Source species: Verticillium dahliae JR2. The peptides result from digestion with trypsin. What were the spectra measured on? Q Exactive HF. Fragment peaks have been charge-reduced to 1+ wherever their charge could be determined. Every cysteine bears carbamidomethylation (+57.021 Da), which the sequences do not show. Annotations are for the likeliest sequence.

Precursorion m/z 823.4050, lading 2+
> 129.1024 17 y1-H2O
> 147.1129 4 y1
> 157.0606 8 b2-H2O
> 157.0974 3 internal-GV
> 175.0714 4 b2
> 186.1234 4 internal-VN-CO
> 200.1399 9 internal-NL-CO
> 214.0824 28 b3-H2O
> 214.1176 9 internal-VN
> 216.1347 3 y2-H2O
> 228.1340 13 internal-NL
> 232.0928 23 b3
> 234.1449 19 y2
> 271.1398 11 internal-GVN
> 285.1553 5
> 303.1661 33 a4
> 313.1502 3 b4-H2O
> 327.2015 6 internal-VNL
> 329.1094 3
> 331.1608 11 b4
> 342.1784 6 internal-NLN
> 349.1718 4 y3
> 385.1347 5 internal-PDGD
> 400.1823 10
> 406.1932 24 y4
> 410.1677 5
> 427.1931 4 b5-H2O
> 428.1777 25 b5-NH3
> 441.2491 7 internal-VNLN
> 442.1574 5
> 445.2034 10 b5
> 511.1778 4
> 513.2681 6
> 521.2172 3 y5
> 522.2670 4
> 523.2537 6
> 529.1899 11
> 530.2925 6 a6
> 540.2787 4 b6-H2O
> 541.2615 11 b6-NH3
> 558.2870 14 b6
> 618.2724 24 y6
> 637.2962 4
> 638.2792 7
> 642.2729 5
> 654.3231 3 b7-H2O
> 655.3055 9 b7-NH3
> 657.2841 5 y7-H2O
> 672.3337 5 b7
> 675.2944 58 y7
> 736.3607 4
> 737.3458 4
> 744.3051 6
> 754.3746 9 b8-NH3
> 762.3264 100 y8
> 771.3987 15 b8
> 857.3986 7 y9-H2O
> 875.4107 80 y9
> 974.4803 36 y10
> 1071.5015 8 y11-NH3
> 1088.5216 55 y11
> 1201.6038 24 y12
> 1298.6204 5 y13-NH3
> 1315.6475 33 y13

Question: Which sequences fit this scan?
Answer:
#1 SSGVNLNVISGPDGDSK [very high, 99%]

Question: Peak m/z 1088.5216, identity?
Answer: The signal at m/z 1088.5216 corresponds to y11, namely the last 11 residues (NVISGPDGDSK), charge 1+.

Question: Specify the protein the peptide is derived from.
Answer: Adenylyl cyclase-associated protein (VDGE_09047, A0A366PSA8), residues 473 to 489; the same sequence is also encoded elsewhere (other genes: 1).

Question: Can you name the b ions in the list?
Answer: b2, b3, b4, b5, b6, b7 and b8.

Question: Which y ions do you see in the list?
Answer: y1, y2, y3, y4, y5, y6, y7, y8, y9, y10, y11, y12 and y13.